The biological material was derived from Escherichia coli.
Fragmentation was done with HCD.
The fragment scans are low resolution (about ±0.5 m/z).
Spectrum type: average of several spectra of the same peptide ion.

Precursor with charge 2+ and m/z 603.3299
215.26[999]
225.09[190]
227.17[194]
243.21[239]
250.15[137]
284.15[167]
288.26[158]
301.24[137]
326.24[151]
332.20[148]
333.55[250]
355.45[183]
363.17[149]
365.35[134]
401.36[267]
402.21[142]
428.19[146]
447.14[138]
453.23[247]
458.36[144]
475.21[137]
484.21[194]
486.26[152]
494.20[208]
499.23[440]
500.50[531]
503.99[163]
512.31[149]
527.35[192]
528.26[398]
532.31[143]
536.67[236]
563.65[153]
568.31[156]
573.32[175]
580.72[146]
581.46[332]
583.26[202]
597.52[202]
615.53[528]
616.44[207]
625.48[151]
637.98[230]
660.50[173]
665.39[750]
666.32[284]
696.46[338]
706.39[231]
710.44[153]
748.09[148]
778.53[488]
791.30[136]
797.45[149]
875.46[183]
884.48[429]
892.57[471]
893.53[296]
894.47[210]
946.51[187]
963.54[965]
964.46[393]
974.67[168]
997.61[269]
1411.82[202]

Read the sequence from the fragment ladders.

Neutral precursor mass: 1204.645 Da, from m/z 603.3299 at charge 2+.

y ions, from the C-terminus, starting at water plus a proton (19.018):
y2 288.26: +269.24 = maybe L/I + R; order not shown
y3 401.36: +113.10 = L/I
y4 500.50: +99.14 = V
y5 615.53: +115.03 = D
y6 778.53: +163.00 = Y
y7 892.57: +114.04 = N
y8 963.54: +70.97 = A
Last y -> MH+ (whole peptide): 242.11 = maybe E + L/I, or K/Q + N; order not shown

The b-ion series, read from the N-terminus, with a start of 1.007 (one proton):
b2 243.21: +242.20 = maybe E + L/I, or K/Q + N; order not shown
b4 428.19: +184.98 = maybe A + N, or G + K/Q; order not shown
b6 706.39: +278.20 = maybe D + Y, or F + M, or M + M(+15.99); order not shown

So far the sequence reads <242.20>ANYDVL<269.24>, with masses in place of the unread parts. Mass does not tell L from I, so L stands for either.

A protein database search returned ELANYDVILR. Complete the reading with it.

Gap 242.20 -> EL (242.127)
Gap 269.24 -> LR (269.185)
Calculated mass 1204.645 Da; observed 1204.645 Da.

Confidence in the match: 99%
Annotated peaks:
y(2): 288.26
y(3): 401.36
y(4): 500.50
y(5): 615.53
y(6): 778.53
y(7): 892.57
y(8): 963.54
b(2): 243.21
b(4): 428.19
b(6): 706.39
b(5)-18: 573.32
a(2): 215.26
y(5) isotope: 616.44
y(7) isotope: 893.53
y(8) isotope: 964.46